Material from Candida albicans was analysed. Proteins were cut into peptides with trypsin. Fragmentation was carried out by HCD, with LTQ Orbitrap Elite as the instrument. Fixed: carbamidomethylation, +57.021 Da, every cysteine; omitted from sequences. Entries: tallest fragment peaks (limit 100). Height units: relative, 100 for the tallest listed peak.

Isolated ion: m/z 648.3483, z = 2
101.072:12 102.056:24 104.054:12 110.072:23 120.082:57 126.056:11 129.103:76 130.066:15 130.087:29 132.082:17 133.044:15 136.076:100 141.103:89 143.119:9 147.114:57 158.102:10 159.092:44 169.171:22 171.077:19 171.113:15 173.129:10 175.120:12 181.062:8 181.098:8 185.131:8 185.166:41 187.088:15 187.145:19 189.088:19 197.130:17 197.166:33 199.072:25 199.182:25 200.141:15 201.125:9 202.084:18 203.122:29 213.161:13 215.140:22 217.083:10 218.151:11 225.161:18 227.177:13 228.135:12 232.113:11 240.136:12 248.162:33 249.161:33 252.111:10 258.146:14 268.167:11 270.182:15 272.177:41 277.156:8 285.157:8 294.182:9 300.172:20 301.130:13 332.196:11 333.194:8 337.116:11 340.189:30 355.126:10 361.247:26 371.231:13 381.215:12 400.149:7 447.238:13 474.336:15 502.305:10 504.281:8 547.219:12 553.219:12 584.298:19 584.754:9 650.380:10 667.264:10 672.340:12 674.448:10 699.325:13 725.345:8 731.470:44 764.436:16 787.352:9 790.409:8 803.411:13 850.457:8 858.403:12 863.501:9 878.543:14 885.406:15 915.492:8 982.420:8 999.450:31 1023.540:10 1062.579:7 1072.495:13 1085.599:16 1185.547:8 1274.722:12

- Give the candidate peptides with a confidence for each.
  1. ESSNFGSIILTK, probability 99%

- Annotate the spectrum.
  - 102.06: a1
- 120.08: immonium F
- 129.10: y1-18
- 130.09: y1-17
- 147.11: y1
- 189.09: a2
- 199.07: b2-18
- 217.08: b2
- 240.14: GSI-18 internal
- 248.16: y2
- 258.15: GSI internal
- 361.25: y3
- 371.23: GSII internal
- 400.15: b4-18
- 474.34: y4
- 547.22: b5-18
- 674.45: y6
- 731.47: y7
- 878.54: y8

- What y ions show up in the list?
  y1, y2, y3, y4, y6, y7 and y8.

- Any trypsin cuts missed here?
  There are none.

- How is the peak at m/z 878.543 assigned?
  m/z: 878.543 | Ion: y8 | Description: the last 8 residues (FGSIILTK), charge 1+

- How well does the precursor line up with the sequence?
  Referenced to the computed m/z of 648.3457, the error is +4.0 ppm.